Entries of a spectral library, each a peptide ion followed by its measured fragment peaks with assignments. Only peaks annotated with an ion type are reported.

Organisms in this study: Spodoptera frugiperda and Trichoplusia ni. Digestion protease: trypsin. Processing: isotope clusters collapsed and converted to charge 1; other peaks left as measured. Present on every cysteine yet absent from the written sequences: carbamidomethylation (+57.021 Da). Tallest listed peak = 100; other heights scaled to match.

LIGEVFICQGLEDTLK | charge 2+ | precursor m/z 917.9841
120.081 18 immonium F
129.102 10 y1-18
130.086 7 y1-17
133.043 5 immonium C(cam)
147.113 15 y1
171.112 10 internal-IG
187.071 23 internal-GE
199.180 100 a2
201.123 5 internal-EV-28
219.149 5 internal-VF-28
227.175 42 b2
229.118 9 internal-EV
233.164 12 internal-FI-28
243.133 4 internal-LE
247.144 10 internal-VF
260.197 8 y2
261.159 14 internal-FI
284.196 24 b3
286.139 56 internal-GEV
289.095 12 internal-CQ
300.155 30 internal-IGE
346.118 9 internal-CQG
360.228 5 internal-VFI
361.244 14 y3
385.244 13 a4
399.223 20 internal-IGEV
413.239 21 b4
433.208 12 internal-GEVF
459.198 10 internal-ICQG
476.271 18 y4
484.314 7 a5
512.308 5 b5
605.312 16 y5
659.378 6 b6
718.401 7 y6
775.418 34 y7
886.450 15 y8-17
903.478 10 y8
1046.478 12 y9-17
1063.506 61 y9
1176.589 36 y10
1323.660 50 y11
1422.727 15 y12
1608.793 15 y14
Match confidence: 0.99

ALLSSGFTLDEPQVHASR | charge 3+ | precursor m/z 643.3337
110.072 17 immonium H
120.081 65 immonium F
157.133 74 a2
173.128 11 internal-LS-28
175.119 16 y1
177.102 6 internal-GF-28
183.113 6 internal-LS-18
185.128 57 b2
187.144 15 internal-TL-28
197.128 6 internal-TL-18
201.123 15 internal-LS
205.097 5 internal-GF
214.084 11 internal-SSG-18
215.139 25 internal-TL
226.119 7 internal-PQ
232.092 4 internal-SSG
245.076 5 internal-DE
249.123 7 internal-FT
262.150 9 y2
292.129 5 internal-SGF
298.213 7 b3
306.144 6 internal-GFT
330.168 6 internal-TLD
333.188 16 y3
470.247 29 y4
569.314 12 y5
697.372 4 y6
794.426 100 y7
905.455 22 y8-18
923.470 29 y8
1021.467 5 y9-17
1038.495 50 y9
1151.578 27 y10
1252.629 25 y11
Match confidence: 0.99

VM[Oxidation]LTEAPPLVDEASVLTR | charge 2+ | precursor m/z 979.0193
175.119 3 y1
183.113 2 b2-64
183.149 1 internal-PL-28
197.128 2 internal-LT-18
201.087 1 internal-EA
211.144 1 internal-PL
215.139 3 internal-LT
231.099 1 internal-TE
233.132 3 internal-M[Oxidation]L-28
247.111 19 b2
261.127 5 internal-M[Oxidation]L
284.124 1 internal-TEA-18
296.196 1 b3-64
302.134 4 internal-TEA
308.197 1 internal-PPL
344.161 3 internal-M[Oxidation]LT-18
360.195 6 b3
362.172 2 internal-M[Oxidation]LT
389.251 3 y3
407.266 2 internal-PPLV
415.218 3 internal-LTEA
443.232 4 b4-18
461.245 2 b4
491.216 1 internal-M[Oxidation]LTE
522.293 2 internal-PPLVD
572.277 2 b5-18
575.351 2 y5
597.322 4 b6-64
633.326 1 a6
643.311 2 b6-18
646.389 4 y6
661.321 2 b6
775.430 12 y7
890.458 6 y8
989.524 4 y9
1102.609 3 y10
1199.662 14 y11
1278.699 6 y12-18
1296.715 100 y12
1367.753 16 y13
1496.794 7 y14
1597.842 7 y15
1710.927 4 y16
Match confidence: 0.99

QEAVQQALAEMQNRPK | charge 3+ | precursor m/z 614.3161
129.103 40 y1-18
130.087 19 y1-17
143.118 23 internal-AV-28
147.113 30 y1
157.134 14 internal-AL-28
171.113 10 internal-AV
185.129 27 internal-AL
201.087 11 internal-EA
228.135 15 internal-VQ
230.114 15 a2
240.098 29 b2-18
241.081 14 b2-17
244.166 14 y2
256.166 34 internal-ALA
257.125 12 internal-QQ
311.135 31 b3-18
312.117 18 b3-17
410.203 15 b4-18
514.314 14 y4
538.261 36 b5-18
556.274 11 b5
642.367 34 y5
666.320 46 b6-18
698.362 12 y12-18^2+
737.357 50 b7-18
773.411 58 y6
902.452 58 y7
956.464 16 y8-17
973.489 100 y8
1086.575 49 y9
1157.609 41 y10
1267.652 25 y11-18
1396.707 34 y12-17
Match confidence: 0.99

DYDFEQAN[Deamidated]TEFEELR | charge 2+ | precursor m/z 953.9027
120.081 92 immonium F
136.076 38 immonium Y
175.119 39 y1
251.103 100 a2
279.097 59 b2
288.203 38 y2
394.124 90 b3
417.248 18 y3
546.289 17 y4
822.396 14 y6
923.446 55 y7
1038.474 55 y8
1109.511 62 y9
1219.561 14 y10-18
1220.546 29 y10-17
1237.571 50 y10
1366.613 37 y11
1513.682 10 y12
Match confidence: 0.99